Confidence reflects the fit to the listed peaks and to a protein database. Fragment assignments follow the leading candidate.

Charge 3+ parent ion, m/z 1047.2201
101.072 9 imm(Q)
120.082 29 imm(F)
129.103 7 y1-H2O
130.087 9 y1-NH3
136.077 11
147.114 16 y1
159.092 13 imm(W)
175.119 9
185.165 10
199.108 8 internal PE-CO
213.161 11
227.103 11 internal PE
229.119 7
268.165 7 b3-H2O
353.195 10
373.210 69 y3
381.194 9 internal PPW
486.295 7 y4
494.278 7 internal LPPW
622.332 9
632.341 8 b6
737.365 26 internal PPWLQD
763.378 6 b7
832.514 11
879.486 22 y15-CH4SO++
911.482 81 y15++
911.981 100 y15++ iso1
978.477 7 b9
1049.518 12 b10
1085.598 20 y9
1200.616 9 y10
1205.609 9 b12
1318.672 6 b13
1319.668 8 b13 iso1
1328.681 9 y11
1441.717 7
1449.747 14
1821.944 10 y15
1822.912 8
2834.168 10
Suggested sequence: ATLFQAMSQAVGLPPWLQDPELM[+15.9949]LLPEK (confidence 90%)
Mods: oxidation on M23 | Precursor error: +8.0 ppm | Bonds covered: 12 of 27 | Organism: Homo sapiens | Measured neutral mass: 3138.638 Da | Stretches of unproven order: A1-A6, S8-Q9, V11-G12, P14-L17, P20-L24, P26-E27

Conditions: The specimen is from Homo sapiens. The digesting enzyme was trypsin. Method used for fragmentation: HCD.